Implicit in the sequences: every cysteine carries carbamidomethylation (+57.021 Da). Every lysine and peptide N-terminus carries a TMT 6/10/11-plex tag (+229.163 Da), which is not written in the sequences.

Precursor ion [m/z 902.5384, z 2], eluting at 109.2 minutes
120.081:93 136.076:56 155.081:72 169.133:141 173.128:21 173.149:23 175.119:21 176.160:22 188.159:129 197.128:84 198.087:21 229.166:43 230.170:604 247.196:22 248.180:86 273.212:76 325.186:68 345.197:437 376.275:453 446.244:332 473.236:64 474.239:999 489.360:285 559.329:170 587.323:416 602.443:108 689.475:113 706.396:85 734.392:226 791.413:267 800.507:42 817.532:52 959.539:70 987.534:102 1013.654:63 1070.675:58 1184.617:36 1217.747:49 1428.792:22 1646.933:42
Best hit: DEIFGPVQSILK (secure, 99%)
Modified residues: only the fixed ones; Matched intensity: 90%; Bonds covered: 10 of 11; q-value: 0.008; Neutral mass: 1803.062 Da; Residues the ladder does not order: P6-V7
Matched peaks:
b2	474.239
whole tag	230.170
y1	376.275
b1	345.197
b3	587.323
a2	446.244
y2	489.360
b5	791.413
b4	734.392
a3	559.329
int(PV-CO)	169.133
y4	689.475
y3	602.443
b7	987.534
imm. F	120.081
a4	706.396
int(PV)	197.128
int(GP)	155.081
a7	959.539
int(PVQ)	325.186
y7	1013.654
y8	1070.675
y5	817.532
y9	1217.747
y5-NH3	800.507
b9-H2O	1184.617
b11	1428.792

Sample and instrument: Digest: trypsin. Acquired on Q Exactive with HCD.